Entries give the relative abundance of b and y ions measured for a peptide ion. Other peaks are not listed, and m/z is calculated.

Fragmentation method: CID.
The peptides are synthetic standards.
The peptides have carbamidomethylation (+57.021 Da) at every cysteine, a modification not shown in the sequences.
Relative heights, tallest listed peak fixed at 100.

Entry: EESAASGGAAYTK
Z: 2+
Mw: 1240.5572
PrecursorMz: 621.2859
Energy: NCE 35
mz: [248.160, 259.092, 334.174, 346.124, 377.690, 411.224, 413.209, 417.162, 482.261, 488.199, 492.243, 553.298, 556.765, 575.231, 610.320, 632.252, 667.341, 689.274, 754.373, 760.311, 825.410, 831.348, 896.447, 983.479, 994.411, 1095.459, 1112.522]
intensity: [11, 6, 1, 3, 1, 20, 1, 4, 15, 8, 7, 5, 3, 8, 15, 1, 56, 1, 100, 3, 57, 4, 10, 20, 7, 5, 1]
label: ["y2", "b2", "y7++", "b3", "y8++", "y3", "y9++", "b4", "y4", "b5", "y11++", "y5", "y12++", "b6", "y6", "b7", "y7", "b8", "y8", "b9", "y9", "b10", "y10", "y11", "b11", "b12", "y12"]

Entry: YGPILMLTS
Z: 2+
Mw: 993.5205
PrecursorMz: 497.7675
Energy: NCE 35
mz: [207.098, 221.092, 318.145, 320.182, 431.229, 451.222, 544.313, 564.306, 675.353, 677.390, 774.443, 788.438, 831.464, 889.485]
intensity: [6, 13, 1, 31, 38, 64, 84, 32, 100, 2, 17, 29, 3, 4]
label: ["y2", "b2", "b3", "y3", "b4", "y4", "b5", "y5", "b6", "y6", "y7", "b7", "y8", "b8"]

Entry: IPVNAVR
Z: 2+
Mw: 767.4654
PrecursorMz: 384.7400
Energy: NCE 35
mz: [175.119, 211.144, 230.137, 274.187, 279.672, 310.213, 328.198, 345.224, 424.255, 459.267, 495.293, 558.336, 594.361, 655.389]
intensity: [1, 4, 1, 1, 1, 1, 100, 2, 1, 7, 1, 17, 1, 16]
label: ["y1", "b2", "y4++", "y2", "y5++", "b3", "y6++", "y3", "b4", "y4", "b5", "y5", "b6", "y6"]